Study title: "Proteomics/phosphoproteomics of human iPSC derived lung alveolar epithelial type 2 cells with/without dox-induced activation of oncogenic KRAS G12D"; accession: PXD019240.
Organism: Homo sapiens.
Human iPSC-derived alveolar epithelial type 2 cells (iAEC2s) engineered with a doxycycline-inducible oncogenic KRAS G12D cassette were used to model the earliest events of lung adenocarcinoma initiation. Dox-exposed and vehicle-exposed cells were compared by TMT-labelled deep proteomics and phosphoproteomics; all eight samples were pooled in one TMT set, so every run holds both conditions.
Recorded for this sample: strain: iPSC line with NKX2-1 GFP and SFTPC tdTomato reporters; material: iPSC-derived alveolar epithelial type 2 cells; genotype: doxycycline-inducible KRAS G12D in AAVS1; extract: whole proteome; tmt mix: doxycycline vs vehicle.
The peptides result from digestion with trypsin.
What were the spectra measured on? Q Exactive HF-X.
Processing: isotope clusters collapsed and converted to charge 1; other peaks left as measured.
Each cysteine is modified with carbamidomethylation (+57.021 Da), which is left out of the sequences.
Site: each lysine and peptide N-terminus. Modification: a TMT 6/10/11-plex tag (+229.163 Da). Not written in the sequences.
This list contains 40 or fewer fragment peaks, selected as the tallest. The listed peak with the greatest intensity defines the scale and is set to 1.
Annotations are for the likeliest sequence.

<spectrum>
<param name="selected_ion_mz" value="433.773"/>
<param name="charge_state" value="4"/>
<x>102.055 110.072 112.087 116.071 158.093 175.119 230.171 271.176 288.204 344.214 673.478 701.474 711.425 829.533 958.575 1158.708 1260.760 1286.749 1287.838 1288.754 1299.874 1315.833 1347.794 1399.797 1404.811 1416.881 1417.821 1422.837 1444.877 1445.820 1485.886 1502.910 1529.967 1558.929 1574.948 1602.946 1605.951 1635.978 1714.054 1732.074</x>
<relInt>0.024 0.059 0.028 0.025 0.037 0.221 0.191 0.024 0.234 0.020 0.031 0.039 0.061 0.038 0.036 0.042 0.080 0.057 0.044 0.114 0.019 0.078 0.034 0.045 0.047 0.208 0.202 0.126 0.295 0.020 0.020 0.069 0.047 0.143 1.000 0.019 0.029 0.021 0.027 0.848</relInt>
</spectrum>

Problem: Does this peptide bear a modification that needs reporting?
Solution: Negative.

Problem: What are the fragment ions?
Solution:
102.055 → imm E
112.087 → imm R-NH3
158.093 → y1-NH3
175.119 → y1
230.171 → intact tag
271.176 → y2-NH3
288.204 → y2
344.214 → b1
673.478 → a2
701.474 → b2
829.533 → b3
958.575 → b4
1287.838 → a5
1315.833 → b5
1416.881 → a6
1444.877 → b6
1732.074 → prec

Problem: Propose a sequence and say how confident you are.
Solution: NKQEKELR, 99%